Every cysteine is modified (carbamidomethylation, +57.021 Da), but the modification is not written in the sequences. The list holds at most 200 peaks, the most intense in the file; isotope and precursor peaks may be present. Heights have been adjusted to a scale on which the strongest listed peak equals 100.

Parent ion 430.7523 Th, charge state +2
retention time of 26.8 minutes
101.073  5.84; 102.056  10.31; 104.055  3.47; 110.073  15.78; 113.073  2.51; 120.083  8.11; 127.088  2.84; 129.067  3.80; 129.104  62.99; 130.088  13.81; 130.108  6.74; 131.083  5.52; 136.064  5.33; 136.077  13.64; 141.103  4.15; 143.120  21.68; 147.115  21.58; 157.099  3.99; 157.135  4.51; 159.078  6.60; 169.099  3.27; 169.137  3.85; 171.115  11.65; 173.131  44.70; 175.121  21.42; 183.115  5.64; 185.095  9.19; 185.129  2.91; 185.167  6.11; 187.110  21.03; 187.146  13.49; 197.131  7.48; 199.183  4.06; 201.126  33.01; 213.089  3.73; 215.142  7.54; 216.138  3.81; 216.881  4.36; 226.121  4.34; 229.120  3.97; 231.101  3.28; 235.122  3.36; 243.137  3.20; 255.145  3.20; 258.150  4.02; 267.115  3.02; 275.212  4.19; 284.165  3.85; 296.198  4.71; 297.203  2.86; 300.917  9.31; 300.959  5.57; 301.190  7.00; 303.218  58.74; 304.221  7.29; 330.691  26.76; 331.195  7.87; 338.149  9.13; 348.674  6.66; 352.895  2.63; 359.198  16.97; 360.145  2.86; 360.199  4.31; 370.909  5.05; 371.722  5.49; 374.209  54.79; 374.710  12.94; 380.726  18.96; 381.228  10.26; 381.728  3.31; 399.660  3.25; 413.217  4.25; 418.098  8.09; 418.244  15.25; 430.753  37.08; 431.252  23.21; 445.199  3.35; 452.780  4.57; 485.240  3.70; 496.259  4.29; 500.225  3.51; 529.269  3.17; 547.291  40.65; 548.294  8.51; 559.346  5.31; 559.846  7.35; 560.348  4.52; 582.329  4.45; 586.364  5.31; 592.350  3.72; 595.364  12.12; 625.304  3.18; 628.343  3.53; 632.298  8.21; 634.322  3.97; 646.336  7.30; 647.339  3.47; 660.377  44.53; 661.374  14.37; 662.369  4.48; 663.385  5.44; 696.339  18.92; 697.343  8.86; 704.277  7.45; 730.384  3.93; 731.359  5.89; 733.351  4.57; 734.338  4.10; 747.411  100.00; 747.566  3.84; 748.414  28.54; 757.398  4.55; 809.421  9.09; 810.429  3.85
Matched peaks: y1 (175.121) | y2 (303.218) | y3 (418.244) | y4 (547.291) | y5 (660.377) | y5++ (330.691) | y6 (747.411) | y6++ (374.209) | b2 (201.126) | y6-NH3 (730.384) | b2-H2O (183.115) | b3-H2O (296.198) | a2 (173.131) | p++ (430.753) | internal-IE-CO (215.142) | internal-IE (243.137) | internal-SIED (445.199) | Imm-E (102.056) | y2 iso1 (304.221) | y5++ iso1 (331.195) | y6++ iso1 (374.710) | p++ iso1 (431.252) | y4 iso1 (548.294) | y6 iso1 (748.414)
Potential peptides:
1. ISIEDKR	99%
Modifications: none; Theoretical neutral mass: 859.4763 Da; Precursor mass error: +15.9 ppm; Bonds covered: 6 of 6; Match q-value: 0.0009; Measured neutral mass: 859.490 Da

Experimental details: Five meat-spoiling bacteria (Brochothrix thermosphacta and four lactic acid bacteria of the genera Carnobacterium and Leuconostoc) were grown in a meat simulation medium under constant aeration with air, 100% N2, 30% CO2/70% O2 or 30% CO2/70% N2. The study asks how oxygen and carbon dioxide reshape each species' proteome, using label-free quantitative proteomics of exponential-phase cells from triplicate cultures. Conditions of this sample: material: bacterial cells; medium: meat simulation medium; time: exponential growth phase. Proteins were proteolysed with trypsin. Mass spectrometer: Q Exactive HF-X. Fragmentation method: HCD.